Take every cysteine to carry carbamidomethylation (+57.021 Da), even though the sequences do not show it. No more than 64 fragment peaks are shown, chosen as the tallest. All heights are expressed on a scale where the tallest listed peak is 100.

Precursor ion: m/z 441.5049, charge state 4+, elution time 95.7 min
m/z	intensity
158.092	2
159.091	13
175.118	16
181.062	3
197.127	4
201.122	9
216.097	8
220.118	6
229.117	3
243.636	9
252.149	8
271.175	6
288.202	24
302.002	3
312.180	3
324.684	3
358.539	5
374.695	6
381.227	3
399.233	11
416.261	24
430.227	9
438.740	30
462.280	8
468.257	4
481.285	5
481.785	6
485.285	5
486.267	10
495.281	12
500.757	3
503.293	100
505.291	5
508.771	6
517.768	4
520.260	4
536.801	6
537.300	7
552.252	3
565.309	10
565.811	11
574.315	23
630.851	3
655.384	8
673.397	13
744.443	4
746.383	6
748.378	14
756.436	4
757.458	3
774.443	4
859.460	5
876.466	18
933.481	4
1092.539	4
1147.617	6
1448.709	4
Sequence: KPVHWLDITGLSQLR [very strong, 99%]
PTMs: none
Mass error: +0.9 ppm
Backbone bonds with an ion: 11 of 14
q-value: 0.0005
Matched peaks: 503.29 is y4 | 438.74 is b7 2+ | 288.20 is y2 | 416.26 is y3 | 574.32 is b10 2+ | 876.47 is b7 | 175.12 is y1 | 748.38 is int(PVHWLD) | 673.40 is y6 | 159.09 is immonium W | 495.28 is b8 2+ | 399.23 is y3-NH3 | 565.81 is b10-H2O 2+ iso1 | 486.27 is y4-NH3 | 565.31 is b10-H2O 2+ | 430.23 is b7-NH3 2+ | 243.64 is y4-NH3 2+ | 201.12 is int(LS) | 462.28 is b4 | 216.10 is int(SQ) | 655.38 is y6-H2O | 252.15 is y4 2+ | 537.30 is b9-H2O 2+ iso1 | 271.18 is y2-NH3 | 536.80 is b9-H2O 2+ | 1147.62 is b10 | 485.29 is y4-H2O | 774.44 is y7 | 756.44 is y7-H2O | 197.13 is int(PV) | 630.85 is b11 2+ | 552.25 is int(HWLD) | 229.12 is int(LD) | 381.23 is b6 2+ | 324.68 is b5 2+ | 158.09 is y1-NH3

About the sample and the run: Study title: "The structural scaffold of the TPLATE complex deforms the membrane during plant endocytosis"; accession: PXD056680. The sample derives from Arabidopsis thaliana. Peptides were generated by digestion with trypsin.